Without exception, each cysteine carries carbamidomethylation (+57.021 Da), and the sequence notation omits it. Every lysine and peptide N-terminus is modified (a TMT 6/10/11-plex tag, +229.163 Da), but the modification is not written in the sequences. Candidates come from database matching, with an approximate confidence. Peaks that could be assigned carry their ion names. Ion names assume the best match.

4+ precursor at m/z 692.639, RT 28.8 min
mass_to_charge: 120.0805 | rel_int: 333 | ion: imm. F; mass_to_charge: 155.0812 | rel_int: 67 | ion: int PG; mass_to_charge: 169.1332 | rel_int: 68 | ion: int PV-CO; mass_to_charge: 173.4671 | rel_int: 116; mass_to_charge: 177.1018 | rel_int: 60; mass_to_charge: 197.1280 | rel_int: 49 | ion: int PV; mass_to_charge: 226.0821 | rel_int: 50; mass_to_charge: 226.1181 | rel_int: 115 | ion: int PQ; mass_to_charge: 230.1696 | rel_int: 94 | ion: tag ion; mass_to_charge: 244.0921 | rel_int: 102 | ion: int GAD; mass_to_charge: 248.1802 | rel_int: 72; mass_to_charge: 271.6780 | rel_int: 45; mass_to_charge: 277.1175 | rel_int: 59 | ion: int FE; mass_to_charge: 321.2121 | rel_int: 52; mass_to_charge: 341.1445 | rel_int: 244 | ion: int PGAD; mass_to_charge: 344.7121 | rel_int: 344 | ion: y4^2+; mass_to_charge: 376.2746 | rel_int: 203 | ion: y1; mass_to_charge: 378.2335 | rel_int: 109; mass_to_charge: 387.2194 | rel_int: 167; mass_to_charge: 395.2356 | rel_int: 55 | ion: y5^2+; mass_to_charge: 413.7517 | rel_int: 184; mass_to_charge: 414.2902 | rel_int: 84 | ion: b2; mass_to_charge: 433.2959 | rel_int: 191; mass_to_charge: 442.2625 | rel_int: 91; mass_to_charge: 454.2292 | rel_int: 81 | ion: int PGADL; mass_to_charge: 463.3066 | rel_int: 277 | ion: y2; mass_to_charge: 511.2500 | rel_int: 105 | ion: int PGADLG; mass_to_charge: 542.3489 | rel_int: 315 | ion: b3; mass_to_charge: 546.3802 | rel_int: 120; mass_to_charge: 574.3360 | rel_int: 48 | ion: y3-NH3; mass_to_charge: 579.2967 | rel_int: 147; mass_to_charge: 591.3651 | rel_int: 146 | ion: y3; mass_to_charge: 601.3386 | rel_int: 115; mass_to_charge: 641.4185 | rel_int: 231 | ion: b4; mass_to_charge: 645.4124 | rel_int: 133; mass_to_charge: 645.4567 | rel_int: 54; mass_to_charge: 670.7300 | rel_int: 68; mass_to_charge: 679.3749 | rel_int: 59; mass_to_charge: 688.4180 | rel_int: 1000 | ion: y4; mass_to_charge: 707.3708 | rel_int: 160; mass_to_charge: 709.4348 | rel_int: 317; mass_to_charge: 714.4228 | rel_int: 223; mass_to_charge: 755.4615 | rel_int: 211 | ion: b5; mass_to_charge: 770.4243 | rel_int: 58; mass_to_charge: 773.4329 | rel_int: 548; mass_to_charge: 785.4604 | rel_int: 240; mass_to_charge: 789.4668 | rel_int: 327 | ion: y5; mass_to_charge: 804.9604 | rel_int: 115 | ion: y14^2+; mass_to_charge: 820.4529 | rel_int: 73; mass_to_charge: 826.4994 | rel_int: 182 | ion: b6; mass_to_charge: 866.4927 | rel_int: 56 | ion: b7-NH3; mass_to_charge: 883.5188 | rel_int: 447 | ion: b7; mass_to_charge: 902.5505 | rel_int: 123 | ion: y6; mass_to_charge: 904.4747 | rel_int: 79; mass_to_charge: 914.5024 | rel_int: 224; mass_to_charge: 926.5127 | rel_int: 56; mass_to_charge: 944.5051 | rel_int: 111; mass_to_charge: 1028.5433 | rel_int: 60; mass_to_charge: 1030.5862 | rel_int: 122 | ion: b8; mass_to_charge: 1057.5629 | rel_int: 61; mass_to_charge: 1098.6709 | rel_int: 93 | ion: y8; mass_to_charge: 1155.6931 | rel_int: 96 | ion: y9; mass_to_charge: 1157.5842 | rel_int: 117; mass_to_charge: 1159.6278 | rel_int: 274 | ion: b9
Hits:
1) ALQVNAGFEPGADLGPVITPQSK	very high
Formula: C119[13C]8H205N29[15N]2O37 | Monoisotopic mass: 2766.5322 Da | Intensity explained: 59% | Bonds covered: 16 of 22 | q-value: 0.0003 | Protein: methylmalonate-semialdehyde dehydrogenase (CoA acylating) (CTHT_0053600, G0SBH5) | Residues the ladder does not order: A1-L2, P10-L14, P16-V17

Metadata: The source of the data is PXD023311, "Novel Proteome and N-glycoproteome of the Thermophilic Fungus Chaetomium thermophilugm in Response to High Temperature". The sample derives from Thermochaetoides thermophila. Conditions of this sample: strain: CGMCC 3.17990; material: mycelium; medium: CCM medium; time: 3 days growth; temperature: 30, 50 and 55 °C mixed in one TMT set; fraction: 8. Protein digestion was performed with trypsin. Run on Q Exactive Plus, fragmented with HCD.